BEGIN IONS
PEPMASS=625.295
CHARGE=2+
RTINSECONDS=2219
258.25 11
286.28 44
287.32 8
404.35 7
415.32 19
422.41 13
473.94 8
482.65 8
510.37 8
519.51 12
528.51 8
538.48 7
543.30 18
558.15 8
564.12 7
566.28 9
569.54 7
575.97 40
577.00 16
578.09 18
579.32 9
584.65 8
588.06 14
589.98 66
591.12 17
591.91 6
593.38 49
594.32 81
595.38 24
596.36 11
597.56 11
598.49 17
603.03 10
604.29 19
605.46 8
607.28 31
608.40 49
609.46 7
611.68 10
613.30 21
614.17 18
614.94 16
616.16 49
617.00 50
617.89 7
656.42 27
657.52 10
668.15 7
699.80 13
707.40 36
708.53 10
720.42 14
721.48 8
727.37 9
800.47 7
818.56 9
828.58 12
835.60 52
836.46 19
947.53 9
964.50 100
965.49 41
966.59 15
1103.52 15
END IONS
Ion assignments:
258.25  a2
286.28  b2
404.35  y3-18
415.32  b3
422.41  y3
482.65  y7(2+)
543.30  b4
575.97  y8(2+)
594.32  y4
595.38  y4 M+1
616.16  prec-18(2+)
656.42  b5
657.52  b5 M+1
707.40  y5
708.53  y5 M+1
800.47  a6
828.58  b6
835.60  y6
836.46  y6 M+1
964.50  y7
965.49  y7 M+1
1103.52  b8
Possible sequences: {"VWEQID[Carbamidomethyl]QM[Oxidation]K": "90%"}
Formula: C54H84N14O18S
Explained intensity: 50%
Neutral mass: 1248.575 Da
Order taken from the database: Q7-M8

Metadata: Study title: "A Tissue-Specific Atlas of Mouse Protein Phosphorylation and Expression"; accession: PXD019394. The sample analysed here came from Mus musculus. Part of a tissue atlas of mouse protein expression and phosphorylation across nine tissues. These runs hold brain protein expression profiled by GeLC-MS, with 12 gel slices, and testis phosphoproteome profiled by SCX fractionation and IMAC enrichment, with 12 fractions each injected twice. Sample details: run type: fraction series; material: brain; extract: whole proteome, in-gel tryptic digest; fraction: 1. Peptides were generated by digestion with trypsin. The instrument in this experiment was LTQ Orbitrap; ions were fragmented by CID. The fragment scans are low resolution (about ±0.5 m/z).